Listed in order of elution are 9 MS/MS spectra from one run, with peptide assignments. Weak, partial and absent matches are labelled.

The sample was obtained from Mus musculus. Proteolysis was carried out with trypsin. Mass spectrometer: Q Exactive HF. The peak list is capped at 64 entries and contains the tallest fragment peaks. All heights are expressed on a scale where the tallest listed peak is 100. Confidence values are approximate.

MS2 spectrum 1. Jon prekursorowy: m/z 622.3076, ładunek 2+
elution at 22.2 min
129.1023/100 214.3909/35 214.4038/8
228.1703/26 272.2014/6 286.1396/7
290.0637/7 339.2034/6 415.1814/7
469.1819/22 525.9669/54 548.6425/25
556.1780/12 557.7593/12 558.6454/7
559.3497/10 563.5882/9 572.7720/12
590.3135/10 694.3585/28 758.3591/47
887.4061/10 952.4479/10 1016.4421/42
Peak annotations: 758.3591 = y6, 887.4061 = y7, 1016.4421 = y8, 572.7720 = y9++, 228.1703 = b2, 694.3585 = y6-CH4SO, 952.4479 = y8-CH4SO, 339.2034 = b3-H2O
Best match: VKEEPQM[Oxidation]NPR
Estimated confidence: 90%
Could also be: none
Taxon: Mus musculus
Neutral mass: 1242.601 Da

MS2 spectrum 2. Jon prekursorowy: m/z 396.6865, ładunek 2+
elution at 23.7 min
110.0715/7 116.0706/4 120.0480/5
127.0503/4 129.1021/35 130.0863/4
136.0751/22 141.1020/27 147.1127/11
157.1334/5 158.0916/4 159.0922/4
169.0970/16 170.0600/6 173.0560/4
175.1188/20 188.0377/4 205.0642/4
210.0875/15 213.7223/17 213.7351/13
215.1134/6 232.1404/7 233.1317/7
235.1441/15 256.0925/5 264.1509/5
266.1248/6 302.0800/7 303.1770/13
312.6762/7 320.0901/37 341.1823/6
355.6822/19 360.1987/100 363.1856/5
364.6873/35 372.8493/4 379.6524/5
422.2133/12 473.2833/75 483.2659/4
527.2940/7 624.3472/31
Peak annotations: 175.1188 = y1, 232.1404 = y2, 303.1770 = y3, 360.1987 = y4, 473.2833 = y5, 173.0560 = b2, 320.0901 = b3, 158.0916 = y1-NH3, 215.1134 = y2-NH3, 256.0925 = b3-CH4SO, 302.0800 = b3-H2O, 364.6873 = precursor-CH4SO++, 205.0642 = internal-GM[Oxidation]
Best match: DGM[Oxidation]LGAGR
Estimated confidence: 99%
Could also be: none
Taxon: Mus musculus
Neutral mass: 791.358 Da

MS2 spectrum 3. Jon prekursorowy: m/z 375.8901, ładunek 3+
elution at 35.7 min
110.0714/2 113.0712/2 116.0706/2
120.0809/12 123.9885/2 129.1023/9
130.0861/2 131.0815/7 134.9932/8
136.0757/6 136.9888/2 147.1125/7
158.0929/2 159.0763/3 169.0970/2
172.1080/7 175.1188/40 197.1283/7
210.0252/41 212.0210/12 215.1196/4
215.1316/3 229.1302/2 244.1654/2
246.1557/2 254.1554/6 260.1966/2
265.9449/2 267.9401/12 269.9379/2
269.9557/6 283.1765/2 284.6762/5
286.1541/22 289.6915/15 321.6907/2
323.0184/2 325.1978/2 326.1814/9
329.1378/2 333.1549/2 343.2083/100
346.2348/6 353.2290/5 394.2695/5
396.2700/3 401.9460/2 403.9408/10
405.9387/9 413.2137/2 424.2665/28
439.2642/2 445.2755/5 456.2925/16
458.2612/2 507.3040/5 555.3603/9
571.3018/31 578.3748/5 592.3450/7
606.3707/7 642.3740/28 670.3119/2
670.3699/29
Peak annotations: 175.1188 = y1, 246.1557 = y2, 343.2083 = y3, 172.1080 = y3++, 456.2925 = y4, 555.3603 = y5, 353.2290 = b3, 424.2665 = b4, 571.3018 = b5, 286.1541 = b5++, 670.3699 = b6, 158.0929 = y1-NH3, 229.1302 = y2-NH3, 325.1978 = y3-H2O, 326.1814 = y3-NH3, 439.2642 = y4-NH3, 507.3040 = b5-CH4SO, 606.3707 = b6-CH4SO, 396.2700 = a4, 642.3740 = a6, 169.0970 = internal-PA, 197.1283 = internal-PV
Best match: RPVAM[Oxidation]VIPAR
Estimated confidence: 99%
Could also be: none
Taxon: Mus musculus
Neutral mass: 1124.648 Da

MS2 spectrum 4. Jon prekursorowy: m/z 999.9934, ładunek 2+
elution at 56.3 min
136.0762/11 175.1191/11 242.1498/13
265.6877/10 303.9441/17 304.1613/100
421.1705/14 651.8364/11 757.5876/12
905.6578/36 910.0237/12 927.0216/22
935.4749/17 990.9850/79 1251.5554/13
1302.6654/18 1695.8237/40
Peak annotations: 175.1191 = y1, 304.1613 = y2, 1302.6654 = y11, 651.8364 = y11++, 935.4749 = y15++, 421.1705 = b3, 1695.8237 = b14, 990.9850 = precursor-H2O++, 136.0762 = imm Y
Best match: EQYIYPTIVSTERDER
Estimated confidence: 90%
Could also be: none
Taxon: Mus musculus
Neutral mass: 1997.972 Da

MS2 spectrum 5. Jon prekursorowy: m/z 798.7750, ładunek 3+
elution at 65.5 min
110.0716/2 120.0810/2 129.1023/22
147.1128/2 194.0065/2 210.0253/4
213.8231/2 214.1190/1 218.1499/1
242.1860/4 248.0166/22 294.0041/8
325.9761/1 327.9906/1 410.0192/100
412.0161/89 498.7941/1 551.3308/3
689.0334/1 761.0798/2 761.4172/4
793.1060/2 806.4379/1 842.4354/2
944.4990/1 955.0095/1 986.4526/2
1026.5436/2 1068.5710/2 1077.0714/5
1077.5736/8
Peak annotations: 147.1128 = y1, 218.1499 = y2, 806.4379 = y7, 1026.5436 = y19++, 1077.0714 = y20++, 761.0798 = y21+++, 242.1860 = b2, 129.1023 = y1-H2O, 793.1060 = precursor-NH3+++, 110.0716 = imm H, 120.0810 = imm F, 761.4172 = y21+++ M+1, 1077.5736 = y20++ M+1
Best match: IKTGSVTLHTQTAIHFAEQLAK
Estimated confidence: 60%
Could also be: none
Neutral mass: 2393.303 Da

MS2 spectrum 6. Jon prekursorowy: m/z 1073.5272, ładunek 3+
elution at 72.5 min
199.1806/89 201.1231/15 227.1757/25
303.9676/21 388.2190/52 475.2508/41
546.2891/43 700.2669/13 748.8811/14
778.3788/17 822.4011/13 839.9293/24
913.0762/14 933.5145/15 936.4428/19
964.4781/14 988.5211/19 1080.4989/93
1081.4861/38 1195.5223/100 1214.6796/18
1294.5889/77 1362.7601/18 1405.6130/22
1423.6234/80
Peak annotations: 388.2190 = y4, 475.2508 = y5, 546.2891 = y6, 822.4011 = y8, 936.4428 = y9, 1080.4989 = y11, 1195.5223 = y12, 1294.5889 = y13, 1423.6234 = y14, 227.1757 = b2, 933.5145 = b9, 1214.6796 = b12, 1405.6130 = y14-H2O, 839.9293 = b16-H2O++, 199.1806 = a2, 201.1231 = internal-IS
Best match: LISQTGPVHAPIFTM[Oxidation]SVEVDGSNFEASGPSK
Estimated confidence: 90%
Could also be: none
Taxon: Mus musculus
Neutral mass: 3217.560 Da

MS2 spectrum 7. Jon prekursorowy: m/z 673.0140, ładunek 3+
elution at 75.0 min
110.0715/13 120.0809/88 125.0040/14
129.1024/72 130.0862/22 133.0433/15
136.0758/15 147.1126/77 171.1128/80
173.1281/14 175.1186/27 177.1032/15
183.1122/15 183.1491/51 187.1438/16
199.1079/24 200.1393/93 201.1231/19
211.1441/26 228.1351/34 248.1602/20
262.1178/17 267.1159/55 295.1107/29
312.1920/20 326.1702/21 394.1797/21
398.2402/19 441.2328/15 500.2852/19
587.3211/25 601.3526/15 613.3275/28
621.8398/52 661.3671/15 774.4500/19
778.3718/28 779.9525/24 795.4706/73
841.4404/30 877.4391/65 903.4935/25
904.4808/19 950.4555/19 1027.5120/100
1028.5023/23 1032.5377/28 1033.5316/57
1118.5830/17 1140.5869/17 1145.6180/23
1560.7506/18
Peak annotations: 147.1126 = y1, 248.1602 = y2, 778.3718 = y6, 877.4391 = y7, 613.3275 = b5, 841.4404 = b7, 1027.5120 = b9, 1140.5869 = b10, 129.1024 = y1-H2O, 130.0862 = y1-NH3, 120.0809 = b2-NH3++, 133.0433 = imm C(cam)
Best match: RVLDELDADIVC[Carbamidomethyl]LQETK
Estimated confidence: 90%
Could also be: none
Taxon: Mus musculus
Neutral mass: 2016.020 Da

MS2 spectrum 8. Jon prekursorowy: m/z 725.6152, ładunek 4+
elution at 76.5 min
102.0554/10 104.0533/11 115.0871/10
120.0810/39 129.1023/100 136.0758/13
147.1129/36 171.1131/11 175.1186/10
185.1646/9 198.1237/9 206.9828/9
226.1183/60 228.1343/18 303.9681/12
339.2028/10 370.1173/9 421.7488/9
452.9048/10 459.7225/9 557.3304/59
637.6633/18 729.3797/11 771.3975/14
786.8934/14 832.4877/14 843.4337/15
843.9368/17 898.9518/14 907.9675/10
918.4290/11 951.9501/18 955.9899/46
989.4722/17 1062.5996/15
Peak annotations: 147.1129 = y1, 557.3304 = y5, 832.4877 = y7, 1062.5996 = y9, 729.3797 = y12++, 786.8934 = y13++, 843.4337 = y14++, 955.9899 = y16++, 637.6633 = y16+++, 771.3975 = b8, 918.4290 = b9, 459.7225 = b9++, 989.4722 = b10, 129.1023 = y1-H2O, 898.9518 = y15-NH3++, 339.2028 = b4-NH3, 198.1237 = internal-PQ-CO, 226.1183 = internal-PQ, 102.0554 = imm E, 104.0533 = imm M, 120.0810 = imm F, 136.0758 = imm Y, 843.9368 = y14++ M+1
Best match: LKGGTNAEM[Oxidation]APQIDYTMMVFKPIAEK
Estimated confidence: 90%
Could also be: none
Taxon: Mus musculus
Neutral mass: 2898.432 Da

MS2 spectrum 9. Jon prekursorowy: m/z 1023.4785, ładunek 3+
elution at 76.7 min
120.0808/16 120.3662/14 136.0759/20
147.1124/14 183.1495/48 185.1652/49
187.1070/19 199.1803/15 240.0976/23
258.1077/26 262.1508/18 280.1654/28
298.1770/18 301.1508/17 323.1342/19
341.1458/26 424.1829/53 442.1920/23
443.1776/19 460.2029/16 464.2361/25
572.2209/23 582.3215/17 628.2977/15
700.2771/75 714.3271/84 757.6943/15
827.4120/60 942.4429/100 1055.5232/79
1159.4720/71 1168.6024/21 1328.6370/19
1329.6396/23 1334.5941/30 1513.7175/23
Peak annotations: 147.1124 = y1, 464.2361 = y4, 714.3271 = y6, 827.4120 = y7, 942.4429 = y8, 1055.5232 = y9, 1168.6024 = y10, 1328.6370 = y11, 1513.7175 = y13, 258.1077 = b2, 460.2029 = b4, 1159.4720 = b10, 240.0976 = b2-H2O, 341.1458 = b3-H2O, 442.1920 = b4-H2O, 443.1776 = b4-NH3, 187.1070 = internal-SV, 280.1654 = internal-PIS-H2O, 298.1770 = internal-PIS, 301.1508 = internal-SVN, 572.2209 = internal-PSEEE, 582.3215 = internal-PISVNA, 700.2771 = internal-PSEEEQ, 136.0759 = imm Y, 1329.6396 = y11 M+1
Best match: EQTTPSEEEQPISVNAC[Carbamidomethyl]LIDISYSETK
Estimated confidence: 90%
Could also be: none
Taxon: Mus musculus
Neutral mass: 3067.414 Da